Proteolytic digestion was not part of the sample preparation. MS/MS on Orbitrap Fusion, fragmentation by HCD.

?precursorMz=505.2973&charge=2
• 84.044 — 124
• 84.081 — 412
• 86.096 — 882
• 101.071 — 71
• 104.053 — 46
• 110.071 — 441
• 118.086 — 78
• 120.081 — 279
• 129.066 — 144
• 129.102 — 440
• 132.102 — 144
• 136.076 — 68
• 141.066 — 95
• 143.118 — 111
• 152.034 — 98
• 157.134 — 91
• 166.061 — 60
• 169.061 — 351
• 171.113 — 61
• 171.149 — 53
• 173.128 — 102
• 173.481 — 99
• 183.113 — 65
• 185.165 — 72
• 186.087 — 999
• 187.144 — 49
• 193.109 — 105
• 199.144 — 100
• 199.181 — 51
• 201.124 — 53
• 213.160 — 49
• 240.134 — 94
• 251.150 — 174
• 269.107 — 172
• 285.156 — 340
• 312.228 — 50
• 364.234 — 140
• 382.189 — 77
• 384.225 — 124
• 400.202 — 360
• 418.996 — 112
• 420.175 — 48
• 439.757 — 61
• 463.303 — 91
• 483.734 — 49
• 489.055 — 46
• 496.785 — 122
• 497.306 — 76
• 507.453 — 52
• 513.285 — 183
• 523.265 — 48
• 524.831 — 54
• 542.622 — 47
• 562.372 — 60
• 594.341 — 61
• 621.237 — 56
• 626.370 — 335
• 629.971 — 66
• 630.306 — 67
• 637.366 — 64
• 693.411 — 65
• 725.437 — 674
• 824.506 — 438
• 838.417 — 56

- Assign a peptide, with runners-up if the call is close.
  GQVVIIHML (99%)

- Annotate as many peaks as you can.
  84.044 → immonium Q-NH3
86.096 → immonium L/I
101.071 → immonium Q
104.053 → immonium M
110.071 → immonium H
132.102 → y1
169.061 → b2-NH3
171.149 → int(VV-CO)
185.165 → int(VI-CO)
186.087 → b2
199.144 → int(VV)
213.160 → int(VI)
251.150 → int(IH)
269.107 → int(HM)
285.156 → b3
312.228 → int(VVI)
364.234 → int(IIH)
382.189 → y3-H2O
384.225 → b4
400.202 → y3
463.303 → int(VIIH)
496.785 → precursor-NH3++
497.306 → b5
513.285 → y4
626.370 → y5
725.437 → y6
824.506 → y7

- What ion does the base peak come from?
  The signal at m/z 186.087 is annotated b2: the first 2 residues (GQ), charge 1+.

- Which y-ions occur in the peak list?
  y1, y3, y4, y5, y6 and y7.

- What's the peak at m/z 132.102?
  The peak at m/z 132.102 is the ion y1, which here means the last residue (L), charge 1+.

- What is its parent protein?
  AP-3 complex subunit beta-1 (AP3B1, O00203), residues 240 to 248.